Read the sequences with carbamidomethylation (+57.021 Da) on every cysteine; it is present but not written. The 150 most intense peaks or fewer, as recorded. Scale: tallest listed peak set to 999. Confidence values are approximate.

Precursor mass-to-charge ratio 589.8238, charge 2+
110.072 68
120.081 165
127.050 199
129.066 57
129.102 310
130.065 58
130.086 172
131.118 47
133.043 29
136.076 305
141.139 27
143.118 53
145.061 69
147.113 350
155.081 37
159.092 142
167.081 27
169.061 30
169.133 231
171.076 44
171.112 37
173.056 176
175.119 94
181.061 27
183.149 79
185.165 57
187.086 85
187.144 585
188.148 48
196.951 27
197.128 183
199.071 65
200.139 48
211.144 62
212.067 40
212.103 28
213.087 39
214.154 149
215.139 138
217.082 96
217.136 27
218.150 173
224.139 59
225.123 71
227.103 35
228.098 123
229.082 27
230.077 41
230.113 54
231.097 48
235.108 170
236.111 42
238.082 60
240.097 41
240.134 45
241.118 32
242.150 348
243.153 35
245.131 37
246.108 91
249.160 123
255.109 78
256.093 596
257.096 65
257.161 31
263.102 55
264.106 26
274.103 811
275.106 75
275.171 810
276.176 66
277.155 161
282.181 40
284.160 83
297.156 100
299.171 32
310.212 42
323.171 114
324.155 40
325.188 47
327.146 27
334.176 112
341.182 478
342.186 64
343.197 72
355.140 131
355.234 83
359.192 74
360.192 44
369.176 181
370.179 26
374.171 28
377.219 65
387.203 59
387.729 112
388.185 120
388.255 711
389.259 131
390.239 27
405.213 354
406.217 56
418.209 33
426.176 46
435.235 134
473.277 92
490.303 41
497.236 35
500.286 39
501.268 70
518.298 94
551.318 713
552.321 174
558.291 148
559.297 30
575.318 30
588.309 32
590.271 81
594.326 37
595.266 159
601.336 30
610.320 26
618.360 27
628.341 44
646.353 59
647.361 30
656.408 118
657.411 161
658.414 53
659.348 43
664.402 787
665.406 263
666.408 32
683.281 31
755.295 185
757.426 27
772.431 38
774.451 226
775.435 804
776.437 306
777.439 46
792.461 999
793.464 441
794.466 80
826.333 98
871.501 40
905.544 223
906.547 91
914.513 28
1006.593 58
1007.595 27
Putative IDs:
- GDTIQLYLGAK (confidence 99%)
Formula: C53H87N13O17; Share of listed intensity explained: 67%; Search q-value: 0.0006; Protein match: BPI fold-containing family B member 1 (BPIFB1, Q8TDL5); Location: 241-251; Species: Homo sapiens; Observed mass: 1177.633 Da; Residues the ladder does not order: G1-D2
Peak identities:
129.066: int(GA)
129.102: y_1-H2O+
130.086: y_1-NH3+
136.076: Imm-Y
143.118: int(LG-CO)
145.061: a_2+
147.113: y_1+
171.112: int(LG)
173.056: b_2+
187.144: int(TI-CO)
188.148: int(TI-CO) iso1
197.128: int(TI-H2O)
199.071: int(DT-H2O)
200.139: y_2-H2O+
214.154: int(IQ-CO)
215.139: int(TI)
217.082: int(DT)
218.150: y_2+
242.150: int(IQ)
243.153: int(IQ) iso1
246.108: a_3+
249.160: int(LY-CO)
256.093: b_3-H2O+
257.096: b_3-H2O+ iso1
257.161: y_3-H2O+
274.103: b_3+
275.106: b_3+ iso1
275.171: y_3+
276.176: y_3+ iso1
277.155: int(LY)
325.188: int(TIQ-H2O)
334.176: int(YLG)
343.197: int(TIQ)
355.234: int(IQL)
369.176: b_4-H2O+
370.179: b_4-H2O+ iso1
388.255: y_4+
389.259: y_4+ iso1
390.239: int(LYL)
405.213: int(QLY)
406.217: int(QLY) iso1
497.236: b_5-H2O+
518.298: int(IQLY)
551.318: y_5+
552.321: y_5+ iso1
610.320: b_6-H2O+
664.402: y_6+
665.406: y_6+ iso1
666.408: y_6+ iso2
775.435: y_7-NH3+
776.437: y_7-NH3+ iso1
777.439: y_7-NH3+ iso2
792.461: y_7+
793.464: y_7+ iso1
794.466: y_7+ iso2
905.544: y_8+
906.547: y_8+ iso1
1006.593: y_9+
1007.595: y_9+ iso1

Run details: Sample: Homo sapiens. Experimental condition: material: sputum. enzyme=trypsin. The experiment used Q Exactive HF as its mass spectrometer.